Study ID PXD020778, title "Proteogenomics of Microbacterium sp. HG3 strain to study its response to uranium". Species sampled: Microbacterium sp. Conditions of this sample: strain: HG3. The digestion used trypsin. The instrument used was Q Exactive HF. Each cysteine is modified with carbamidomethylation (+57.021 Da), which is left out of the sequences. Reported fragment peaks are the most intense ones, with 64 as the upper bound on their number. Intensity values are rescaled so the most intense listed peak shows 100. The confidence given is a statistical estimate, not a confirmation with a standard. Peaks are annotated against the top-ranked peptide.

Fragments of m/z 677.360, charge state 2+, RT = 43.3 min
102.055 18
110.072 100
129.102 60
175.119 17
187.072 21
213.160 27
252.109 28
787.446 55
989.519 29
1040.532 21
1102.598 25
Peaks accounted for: {"imm. H": 110.072, "y1": 175.119, "b2": 252.109, "y7": 787.446, "y9": 989.519, "y10": 1102.598}
Proposed sequence: HNIAMPPTAFVR
Est. probability: 90%
Other possibilities: none found
Formula: C61H96N18O15S | Explained intensity: 63% | Precursor neutral mass: 1352.705 Da